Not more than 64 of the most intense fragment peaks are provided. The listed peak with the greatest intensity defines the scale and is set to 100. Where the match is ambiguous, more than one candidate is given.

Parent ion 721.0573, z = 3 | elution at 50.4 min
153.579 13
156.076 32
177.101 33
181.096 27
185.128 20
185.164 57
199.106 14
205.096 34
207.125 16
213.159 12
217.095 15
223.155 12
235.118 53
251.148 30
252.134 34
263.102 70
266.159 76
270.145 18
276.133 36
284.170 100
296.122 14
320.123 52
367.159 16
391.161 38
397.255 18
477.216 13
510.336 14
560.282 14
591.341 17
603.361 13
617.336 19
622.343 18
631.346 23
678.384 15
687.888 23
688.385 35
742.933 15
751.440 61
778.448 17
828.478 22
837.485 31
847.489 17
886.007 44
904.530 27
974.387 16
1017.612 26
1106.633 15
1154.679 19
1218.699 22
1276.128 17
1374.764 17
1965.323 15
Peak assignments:
ion	m/z
y2	284.170
y2-H2O	266.159
y13²⁺	751.440
internal GFD	320.123
y16²⁺	886.007
b4	391.161
b3	276.133
internal PTA-H2O	252.134
y15²⁺	837.485
y8	904.530
y9	1017.612
y15-H2O²⁺	828.478
y10	1154.679
internal PTAPHL	617.336
internal PTA	270.145
y3	397.255
y14-NH3²⁺	778.448
y13-NH3²⁺	742.933
y4	510.336
Match: AGFDPTAPHLHLGHTVLIHK
Probability correct: 99%
Modified residues: none; Calculated monoisotopic mass: 2160.1592 Da; Explained intensity: 47%; Backbone bonds with an ion: 10 of 19; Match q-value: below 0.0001; Protein match: Tyrosine--tRNA ligase (tyrS, A0A0K2GCB0); Position in protein: 42-61; Residues the ladder does not order: A1-F3, T6-A7, P8-L10, G13-V16, H19-K20

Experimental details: Material from Nitrospira moscoviensis was analysed. Sample conditions: run type: fraction series; strain: M-1; genome: NZ_CP011801.1; material: cells; medium: NOB mineral salts medium with nitrite; setting: membrane bioreactor, steady state; extract: soluble protein fraction, high pH reversed-phase fractionated; fraction: high pH fraction 6. Enzyme used for proteolysis: trypsin. Spectra were acquired on Q Exactive.